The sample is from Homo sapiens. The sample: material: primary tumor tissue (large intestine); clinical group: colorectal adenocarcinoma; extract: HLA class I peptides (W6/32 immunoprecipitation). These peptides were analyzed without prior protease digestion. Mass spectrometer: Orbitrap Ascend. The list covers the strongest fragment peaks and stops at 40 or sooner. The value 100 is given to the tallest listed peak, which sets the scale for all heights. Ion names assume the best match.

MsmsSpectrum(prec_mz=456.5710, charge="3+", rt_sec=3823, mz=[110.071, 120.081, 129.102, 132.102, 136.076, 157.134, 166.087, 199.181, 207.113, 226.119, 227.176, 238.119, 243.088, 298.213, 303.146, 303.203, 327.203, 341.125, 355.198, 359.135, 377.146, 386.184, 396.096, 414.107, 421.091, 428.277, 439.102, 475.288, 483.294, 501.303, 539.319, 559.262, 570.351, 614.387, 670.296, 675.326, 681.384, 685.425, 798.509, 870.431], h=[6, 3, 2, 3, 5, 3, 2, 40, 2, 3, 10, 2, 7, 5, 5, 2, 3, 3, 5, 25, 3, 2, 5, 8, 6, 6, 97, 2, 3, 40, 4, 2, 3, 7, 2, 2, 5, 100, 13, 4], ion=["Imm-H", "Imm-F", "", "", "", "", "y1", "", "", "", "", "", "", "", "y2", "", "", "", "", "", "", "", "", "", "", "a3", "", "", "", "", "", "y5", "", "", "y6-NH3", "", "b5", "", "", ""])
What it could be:
1) RWLPQQNAAHF: probable
Monoisotopic mass: 1366.6895 Da; Precursor error: +1.3 ppm; Intensity explained: 7%; Bond coverage: 4 of 10; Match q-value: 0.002; Protein match: Serine/threonine-protein phosphatase 2A 55 kDa regulatory subunit B delta isoform (PPP2R2D, Q66LE6); Order taken from the database: R1-Q5, N7-A9